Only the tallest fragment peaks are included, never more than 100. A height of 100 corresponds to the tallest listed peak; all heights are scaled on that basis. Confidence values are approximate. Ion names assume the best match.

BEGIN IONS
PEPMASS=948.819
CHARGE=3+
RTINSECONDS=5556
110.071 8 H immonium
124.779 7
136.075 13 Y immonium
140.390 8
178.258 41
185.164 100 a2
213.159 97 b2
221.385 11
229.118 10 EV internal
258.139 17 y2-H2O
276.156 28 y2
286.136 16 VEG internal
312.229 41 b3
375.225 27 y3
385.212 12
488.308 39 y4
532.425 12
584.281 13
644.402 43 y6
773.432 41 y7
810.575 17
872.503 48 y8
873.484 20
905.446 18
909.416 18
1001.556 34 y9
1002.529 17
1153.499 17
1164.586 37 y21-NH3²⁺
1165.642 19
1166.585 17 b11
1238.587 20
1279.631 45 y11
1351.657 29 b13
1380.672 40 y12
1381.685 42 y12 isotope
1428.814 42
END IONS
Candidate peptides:
1. IVVMGNTHTVNANLTDYEVEGVLVEK: 99%
PTMs: none | Molecular formula: C124H202N32O42S | Calculated monoisotopic mass: 2843.4375 Da | Explained intensity: 73% | Measured neutral mass: 2843.435 Da

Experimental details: Sample conditions: organism: Saccharomyces cerevisiae. Enzyme: trypsin. The method of fragmentation was HCD.